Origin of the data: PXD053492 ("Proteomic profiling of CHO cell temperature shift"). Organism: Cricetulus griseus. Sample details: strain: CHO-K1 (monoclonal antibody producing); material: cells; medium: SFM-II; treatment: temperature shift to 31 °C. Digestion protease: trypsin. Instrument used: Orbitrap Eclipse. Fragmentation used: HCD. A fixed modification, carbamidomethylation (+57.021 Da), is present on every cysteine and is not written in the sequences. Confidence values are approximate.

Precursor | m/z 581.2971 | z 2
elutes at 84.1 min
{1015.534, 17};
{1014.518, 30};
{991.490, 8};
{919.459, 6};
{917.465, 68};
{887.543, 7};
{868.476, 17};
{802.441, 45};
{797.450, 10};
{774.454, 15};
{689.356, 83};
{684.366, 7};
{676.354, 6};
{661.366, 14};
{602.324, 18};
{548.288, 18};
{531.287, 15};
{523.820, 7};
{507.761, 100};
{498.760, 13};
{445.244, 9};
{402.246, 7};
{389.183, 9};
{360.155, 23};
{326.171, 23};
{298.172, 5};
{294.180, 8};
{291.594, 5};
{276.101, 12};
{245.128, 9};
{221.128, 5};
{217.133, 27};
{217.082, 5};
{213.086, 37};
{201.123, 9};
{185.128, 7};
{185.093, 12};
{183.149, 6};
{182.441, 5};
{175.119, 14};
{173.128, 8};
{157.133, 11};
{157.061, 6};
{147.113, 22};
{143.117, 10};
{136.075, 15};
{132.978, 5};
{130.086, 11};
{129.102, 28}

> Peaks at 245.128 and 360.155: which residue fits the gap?
Peak-to-peak difference 115.027; matches aspartate (D), residue mass 115.027.

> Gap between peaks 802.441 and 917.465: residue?
The distance between the peaks is 115.024, which fits the residue mass of aspartate (D), 115.027.

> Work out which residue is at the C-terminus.
Arginine, R.

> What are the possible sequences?
FPDLSAELNR
ID confidence: secure, 99%

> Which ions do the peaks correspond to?
ion	m/z
y_9 2+	507.761
y_6	689.356
y_8	917.465
y_7	802.441
internal PD	213.086
y_9	1014.518
a_2	217.133
b_3	360.155
internal PDL	326.171
y_5	602.324
y_4	531.287
y_1	175.119
y_9-H2O 2+	498.760
internal PD-CO	185.093
b_2	245.128
internal LS	201.123
internal LS-CO	173.128
y_3	402.246

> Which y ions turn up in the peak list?
y1, y3, y4, y5, y6, y7, y8 and y9.